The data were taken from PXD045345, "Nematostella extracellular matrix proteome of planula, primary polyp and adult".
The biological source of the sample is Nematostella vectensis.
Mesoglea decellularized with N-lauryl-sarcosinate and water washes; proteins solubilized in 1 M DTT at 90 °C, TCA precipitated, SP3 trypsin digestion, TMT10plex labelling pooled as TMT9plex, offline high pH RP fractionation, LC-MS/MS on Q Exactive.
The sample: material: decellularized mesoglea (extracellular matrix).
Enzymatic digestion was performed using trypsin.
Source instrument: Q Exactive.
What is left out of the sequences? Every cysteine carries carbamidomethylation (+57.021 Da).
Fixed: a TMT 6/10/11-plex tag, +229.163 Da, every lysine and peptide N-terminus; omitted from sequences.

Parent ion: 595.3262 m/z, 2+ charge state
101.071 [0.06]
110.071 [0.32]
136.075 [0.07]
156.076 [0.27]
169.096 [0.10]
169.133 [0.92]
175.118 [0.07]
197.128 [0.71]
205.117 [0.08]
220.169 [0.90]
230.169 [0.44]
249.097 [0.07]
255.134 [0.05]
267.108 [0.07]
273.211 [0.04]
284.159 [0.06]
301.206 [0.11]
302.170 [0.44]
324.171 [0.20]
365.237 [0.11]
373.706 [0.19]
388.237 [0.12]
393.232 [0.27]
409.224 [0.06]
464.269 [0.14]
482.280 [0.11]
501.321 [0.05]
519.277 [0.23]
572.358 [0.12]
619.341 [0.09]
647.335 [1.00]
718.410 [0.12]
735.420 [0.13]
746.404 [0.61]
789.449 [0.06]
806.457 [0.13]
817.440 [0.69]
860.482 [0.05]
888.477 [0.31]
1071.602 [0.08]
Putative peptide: ASLAYAVEH, 0.90
PTMs: only the fixed ones | Molecular formula: C51[13C]4H85N12[15N]O16 | Calculated monoisotopic mass: 1188.6342 Da | Mass error: +3.1 ppm | Explained intensity: 20% | Bonds covered: 7 of 8 | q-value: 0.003 | Protein match: Tudor domain-containing protein (NEMVEDRAFT_v1g246510, A7SP53) | Taxon: Nematostella vectensis | Observed mass: 1188.638 Da | Termini: one end was not made by the enzyme | Order taken from the database: V7-E8
Explained peaks: 230.17 [tag ion] | 110.07 [imm H] | 156.08 [y1] | 735.42 [b5] | 806.46 [b6] | 388.24 [b2] | 572.36 [b4] | 301.21 [b1] | 136.08 [imm Y] | 267.11 [y2-H2O] | 501.32 [b3] | 273.21 [a1]